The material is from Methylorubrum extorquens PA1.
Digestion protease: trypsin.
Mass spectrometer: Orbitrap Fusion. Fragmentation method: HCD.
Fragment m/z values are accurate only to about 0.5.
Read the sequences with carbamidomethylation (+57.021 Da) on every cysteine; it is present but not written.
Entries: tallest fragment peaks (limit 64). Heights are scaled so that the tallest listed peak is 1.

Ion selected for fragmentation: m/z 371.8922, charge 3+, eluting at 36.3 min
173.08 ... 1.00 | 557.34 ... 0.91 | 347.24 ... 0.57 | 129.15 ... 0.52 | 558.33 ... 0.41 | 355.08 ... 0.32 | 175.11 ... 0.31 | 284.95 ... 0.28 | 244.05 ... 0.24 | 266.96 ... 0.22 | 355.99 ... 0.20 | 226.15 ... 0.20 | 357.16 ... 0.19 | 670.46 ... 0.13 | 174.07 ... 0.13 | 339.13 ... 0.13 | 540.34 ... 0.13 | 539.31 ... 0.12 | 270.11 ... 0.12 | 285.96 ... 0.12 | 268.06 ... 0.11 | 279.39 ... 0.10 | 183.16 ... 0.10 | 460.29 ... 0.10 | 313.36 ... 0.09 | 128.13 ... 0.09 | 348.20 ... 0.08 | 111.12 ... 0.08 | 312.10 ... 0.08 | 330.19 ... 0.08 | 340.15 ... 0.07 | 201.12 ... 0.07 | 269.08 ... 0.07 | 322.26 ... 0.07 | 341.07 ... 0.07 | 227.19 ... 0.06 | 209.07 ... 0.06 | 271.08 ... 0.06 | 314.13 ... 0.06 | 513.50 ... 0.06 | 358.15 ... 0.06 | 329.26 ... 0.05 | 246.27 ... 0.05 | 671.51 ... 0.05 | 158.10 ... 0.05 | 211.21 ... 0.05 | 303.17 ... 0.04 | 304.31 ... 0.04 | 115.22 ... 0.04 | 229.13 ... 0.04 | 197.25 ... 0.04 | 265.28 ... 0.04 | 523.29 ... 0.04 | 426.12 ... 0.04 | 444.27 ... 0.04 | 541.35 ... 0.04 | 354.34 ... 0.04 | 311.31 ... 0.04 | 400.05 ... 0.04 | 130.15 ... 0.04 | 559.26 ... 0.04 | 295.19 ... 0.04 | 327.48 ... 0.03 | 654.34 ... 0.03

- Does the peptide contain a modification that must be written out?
  None to report.

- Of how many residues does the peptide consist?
  10 amino acid residues.

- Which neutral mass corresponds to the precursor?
  Computed: 1112.655 Da. Method: (m/z − 1.00728) × 3.

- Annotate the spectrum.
  m/z 175.11: y(1) +R
m/z 246.27: y(2) +A
m/z 347.24: y(3) +T
m/z 460.29: y(4) +I
m/z 670.46: y(6) +LP
m/z 266.96: y(7)^3 +K
m/z 201.12: b(2) +SI
m/z 444.27: b(4) +DK
m/z 654.34: b(6) +LP
m/z 158.10: y(1)-NH3
m/z 229.13: y(2)-NH3
m/z 330.19: y(3)-NH3
m/z 183.16: b(2)-H2O
m/z 173.08: a(2)
m/z 279.39: y(5)^2 or b(5)^2
m/z 539.31: b(5)-H2O or y(5)-H2O
m/z 540.34: y(5)-NH3 or b(5)-NH3
m/z 557.34: y(5) or b(5)
m/z 671.51: y(6) M+1

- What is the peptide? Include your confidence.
  SIDKLPITAR, 99%

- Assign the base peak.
  You are looking at a(2) at m/z 173.08, which corresponds to the first 2 residues (SI), charge 1+, minus CO.

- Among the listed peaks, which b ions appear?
  b2, b4 and b6.

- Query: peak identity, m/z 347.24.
  m/z 347.24 = y(3); the last 3 residues (TAR), charge 1+.